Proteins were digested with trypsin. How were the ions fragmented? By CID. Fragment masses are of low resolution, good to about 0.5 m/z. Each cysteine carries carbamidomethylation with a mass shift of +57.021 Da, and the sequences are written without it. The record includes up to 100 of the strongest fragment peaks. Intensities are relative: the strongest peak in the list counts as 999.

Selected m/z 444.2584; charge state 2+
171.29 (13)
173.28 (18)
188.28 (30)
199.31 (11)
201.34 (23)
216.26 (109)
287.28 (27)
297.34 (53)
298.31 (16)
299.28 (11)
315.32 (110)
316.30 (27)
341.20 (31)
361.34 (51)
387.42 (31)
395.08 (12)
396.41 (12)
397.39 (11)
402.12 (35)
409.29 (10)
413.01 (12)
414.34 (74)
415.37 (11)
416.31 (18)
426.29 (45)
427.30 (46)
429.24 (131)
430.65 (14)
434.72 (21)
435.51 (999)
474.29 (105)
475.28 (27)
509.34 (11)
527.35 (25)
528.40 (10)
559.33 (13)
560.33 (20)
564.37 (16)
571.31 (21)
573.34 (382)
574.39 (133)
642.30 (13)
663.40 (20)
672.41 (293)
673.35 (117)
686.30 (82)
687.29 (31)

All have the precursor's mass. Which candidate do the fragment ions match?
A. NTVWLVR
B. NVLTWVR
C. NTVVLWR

C; NTVVLWR. How many b and y ions match? 6 for A, 1 for B and 10 for C.

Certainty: secure
Ion assignments: 188.28 a2 | 216.26 b2 | 297.34 b3-H2O | 315.32 b3 | 361.34 y2 | 387.42 y6++ | 414.34 b4 | 415.37 b4 13C | 435.51 p-H2O++ | 474.29 y3 | 475.28 y3 13C | 527.35 b5 | 528.40 b5 13C | 573.34 y4 | 574.39 y4 13C | 672.41 y5 | 673.35 y5 13C